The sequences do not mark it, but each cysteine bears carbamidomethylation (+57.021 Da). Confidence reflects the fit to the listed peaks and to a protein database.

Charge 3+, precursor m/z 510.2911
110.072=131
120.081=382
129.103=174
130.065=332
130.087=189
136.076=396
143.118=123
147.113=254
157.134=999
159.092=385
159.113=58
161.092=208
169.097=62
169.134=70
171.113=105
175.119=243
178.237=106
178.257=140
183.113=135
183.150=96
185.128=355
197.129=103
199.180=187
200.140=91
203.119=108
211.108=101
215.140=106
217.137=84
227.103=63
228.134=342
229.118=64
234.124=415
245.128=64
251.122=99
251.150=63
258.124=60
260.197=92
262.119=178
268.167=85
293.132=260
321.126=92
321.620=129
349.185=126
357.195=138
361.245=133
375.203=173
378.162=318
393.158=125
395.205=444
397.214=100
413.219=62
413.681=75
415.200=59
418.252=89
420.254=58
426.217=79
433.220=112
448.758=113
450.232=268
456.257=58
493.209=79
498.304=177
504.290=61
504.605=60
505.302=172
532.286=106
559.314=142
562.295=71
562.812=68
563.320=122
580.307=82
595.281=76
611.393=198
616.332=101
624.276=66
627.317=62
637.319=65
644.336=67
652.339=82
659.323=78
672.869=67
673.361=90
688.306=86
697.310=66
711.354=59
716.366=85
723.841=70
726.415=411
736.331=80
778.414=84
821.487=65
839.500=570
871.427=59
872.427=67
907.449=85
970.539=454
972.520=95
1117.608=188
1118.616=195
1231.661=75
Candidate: ALINFMLDLHTIK
Conf.: very high, 99%
PTMs: none
Calculated mass: 1527.8483 Da
Error: +2.1 ppm
Matched intensity: 37%
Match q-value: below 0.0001
Measured neutral mass: 1527.851 Da
Ion assignments:
110.07  imm(H)
120.08  imm(F)
129.10  y_1-H2O
130.09  y_1-NH3
147.11  y_1
157.13  a_2
185.13  b_2
260.20  y_2
361.25  y_3
375.20  internal-INF
393.16  internal-NFM
420.25  y_7^2
498.30  y_4
504.29  p-H2O^3
611.39  y_5
616.33  y_10^2
672.87  y_11^2
726.42  y_6
821.49  y_7-H2O
839.50  y_7
970.54  y_8
1117.61  y_9
1118.62  y_9 iso1
1231.66  y_10

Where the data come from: The sample was taken from Moorella thermoacetica ATCC 39073. Sample details: strain: ATCC 39073. Protein cleavage by trypsin. Note that the data were acquired on Orbitrap Fusion Lumos with HCD fragmentation.